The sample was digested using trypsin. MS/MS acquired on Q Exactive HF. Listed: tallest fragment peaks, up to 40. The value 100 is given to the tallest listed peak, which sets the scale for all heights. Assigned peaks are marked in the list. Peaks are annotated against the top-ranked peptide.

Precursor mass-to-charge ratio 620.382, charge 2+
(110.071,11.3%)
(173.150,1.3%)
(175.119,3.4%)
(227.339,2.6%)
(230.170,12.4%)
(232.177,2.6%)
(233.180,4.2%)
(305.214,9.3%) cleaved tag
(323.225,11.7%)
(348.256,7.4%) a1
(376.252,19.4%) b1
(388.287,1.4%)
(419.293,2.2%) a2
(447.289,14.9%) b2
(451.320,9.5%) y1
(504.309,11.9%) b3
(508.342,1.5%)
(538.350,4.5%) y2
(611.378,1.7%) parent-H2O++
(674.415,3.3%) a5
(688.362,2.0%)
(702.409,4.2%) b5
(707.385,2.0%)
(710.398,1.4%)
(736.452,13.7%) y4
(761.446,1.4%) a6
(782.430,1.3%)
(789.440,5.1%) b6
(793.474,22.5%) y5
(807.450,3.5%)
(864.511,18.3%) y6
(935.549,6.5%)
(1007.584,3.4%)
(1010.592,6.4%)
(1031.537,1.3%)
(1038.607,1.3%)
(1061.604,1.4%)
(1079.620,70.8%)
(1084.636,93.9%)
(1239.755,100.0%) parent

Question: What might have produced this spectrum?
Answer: [TMTpro]-AAGPTSK[TMTpro]
Probability correct: 0.99